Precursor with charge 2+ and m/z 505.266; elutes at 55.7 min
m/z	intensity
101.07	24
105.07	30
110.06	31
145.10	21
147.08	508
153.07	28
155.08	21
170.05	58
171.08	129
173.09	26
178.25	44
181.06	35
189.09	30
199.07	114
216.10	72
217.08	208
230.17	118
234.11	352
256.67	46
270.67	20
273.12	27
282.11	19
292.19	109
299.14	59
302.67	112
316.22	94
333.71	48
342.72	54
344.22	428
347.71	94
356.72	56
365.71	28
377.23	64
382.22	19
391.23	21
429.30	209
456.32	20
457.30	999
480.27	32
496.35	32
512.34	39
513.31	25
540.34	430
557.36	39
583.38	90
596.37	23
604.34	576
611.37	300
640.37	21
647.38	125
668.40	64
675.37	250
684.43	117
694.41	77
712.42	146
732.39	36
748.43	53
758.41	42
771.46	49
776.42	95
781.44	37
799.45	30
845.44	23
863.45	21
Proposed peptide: [+229.1629]-NLM[+15.9949]ATSQ
How sure: confident
Share of listed intensity explained: 75%; Bonds covered: 6 of 6; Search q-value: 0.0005; Protein's organism: Desulfitobacterium hafniense; Precursor neutral mass: 1008.517 Da; Termini: one end was not made by the enzyme; Residues whose order the peaks leave open: none
Peaks accounted for: 101.07 immonium Q | 145.10 int(AT-28) | 147.08 y1 | 155.08 int(AT-18) | 171.08 int(TS-18) | 173.09 int(AT) | 189.09 int(TS) | 216.10 y2-18 | 217.08 y2-17 | 230.17 whole tag | 234.11 y2 | 316.22 a1 | 344.22 b1 | 429.30 a2 | 457.30 b2 | 540.34 b3-64 | 604.34 b3 | 611.37 b4-64 | 647.38 a4 | 675.37 b4 | 712.42 b5-64 | 748.43 a5 | 758.41 b5-18 | 776.42 b5 | 799.45 b6-64 | 845.44 b6-18 | 863.45 b6

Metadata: Organism: Desulfitobacterium hafniense DCB-2. Conditions of this sample: strain: DCB-2; material: cells; extract: OFF-Gel peptide fraction; fraction: 04. Digestion protease: trypsin. How were the spectra acquired? On Orbitrap Fusion Lumos, using HCD.